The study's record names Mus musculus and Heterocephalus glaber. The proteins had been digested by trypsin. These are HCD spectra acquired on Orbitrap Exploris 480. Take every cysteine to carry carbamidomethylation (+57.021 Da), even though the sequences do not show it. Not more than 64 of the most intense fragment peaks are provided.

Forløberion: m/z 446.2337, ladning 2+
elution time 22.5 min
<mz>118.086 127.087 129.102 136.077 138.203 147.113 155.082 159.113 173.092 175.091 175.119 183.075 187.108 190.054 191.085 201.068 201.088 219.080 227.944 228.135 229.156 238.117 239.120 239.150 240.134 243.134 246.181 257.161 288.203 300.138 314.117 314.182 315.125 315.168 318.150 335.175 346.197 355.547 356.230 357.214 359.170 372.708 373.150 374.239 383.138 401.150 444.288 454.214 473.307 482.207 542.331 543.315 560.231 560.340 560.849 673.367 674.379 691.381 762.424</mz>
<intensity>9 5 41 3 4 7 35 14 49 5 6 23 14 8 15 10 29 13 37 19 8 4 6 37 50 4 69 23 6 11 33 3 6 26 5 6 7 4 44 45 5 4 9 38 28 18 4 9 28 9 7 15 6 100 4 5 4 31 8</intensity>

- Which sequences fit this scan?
  1. EAMSVQKV [confident]

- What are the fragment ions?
  560.340 is y5+ | 246.181 is y2+ | 173.092 is a2+ | 357.214 is y3-NH3+ | 356.230 is y3-H2O+ | 374.239 is y3+ | 314.117 is b3-H2O+ | 691.381 is y6+ | 201.088 is b2+ | 473.307 is y4+ | 315.168 is SVQ internal | 183.075 is b2-H2O+ | 257.161 is QK internal | 228.135 is VQ internal | 401.150 is b4-H2O+ | 543.315 is y5-NH3+ | 191.085 is MS-CO internal | 159.113 is SV-CO internal | 187.108 is SV internal | 219.080 is MS internal | 300.138 is MSV-H2O internal | 201.068 is MS-H2O internal | 118.086 is y1+ | 229.156 is y2-NH3+ | 762.424 is y7+ | 346.197 is y6++ | 542.331 is y5-H2O+ | 673.367 is y6-H2O+ | 318.150 is MSV internal | 372.708 is y7-H2O++

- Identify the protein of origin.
  NADP-dependent malic enzyme, mitochondrial (Me3, Q8BMF3, Mus musculus), residues 597 to 604.

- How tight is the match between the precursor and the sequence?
  Theoretical m/z = 446.2339, thus error = -0.3 ppm.